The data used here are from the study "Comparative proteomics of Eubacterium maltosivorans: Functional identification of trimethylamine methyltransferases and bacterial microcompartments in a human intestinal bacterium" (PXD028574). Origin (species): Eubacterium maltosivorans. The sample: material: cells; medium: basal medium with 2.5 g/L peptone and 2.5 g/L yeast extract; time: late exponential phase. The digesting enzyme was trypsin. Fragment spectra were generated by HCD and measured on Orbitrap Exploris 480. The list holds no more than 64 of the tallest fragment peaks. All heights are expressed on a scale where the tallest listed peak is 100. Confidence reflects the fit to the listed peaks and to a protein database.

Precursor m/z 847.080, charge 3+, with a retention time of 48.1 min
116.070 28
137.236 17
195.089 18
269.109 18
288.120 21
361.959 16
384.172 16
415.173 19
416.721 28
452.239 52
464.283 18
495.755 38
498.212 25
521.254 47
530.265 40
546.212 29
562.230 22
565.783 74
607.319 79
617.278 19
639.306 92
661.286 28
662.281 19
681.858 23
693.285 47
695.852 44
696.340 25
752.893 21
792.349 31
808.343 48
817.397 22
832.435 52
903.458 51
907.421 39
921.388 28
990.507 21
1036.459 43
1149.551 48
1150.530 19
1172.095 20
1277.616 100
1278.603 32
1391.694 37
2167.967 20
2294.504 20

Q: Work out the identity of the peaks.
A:
y_1+ 116.070
y_3+ 384.172
y_4+ 498.212
y_5+ 661.286
y_6+ 808.343
y_7+ 907.421
y_8+ 1036.459
y_9+ 1149.551
y_11++ 696.340
b_6+ 607.319
b_9+ 832.435
b_9++ 416.721
b_10+ 903.458
b_10++ 452.239
b_11+ 990.507
b_11++ 495.755
b_14+ 1277.616
b_14++ 639.306
b_15++ 695.852
b_12-H2O++ 530.265
b_13-H2O++ 565.783
int. GH 195.089
int. HM 269.109
int. SAE 288.120
int. YNH 415.173
int. YNHM 546.212

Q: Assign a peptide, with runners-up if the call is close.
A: AIGHLDPGAASSAEILEVFYNHMP 99%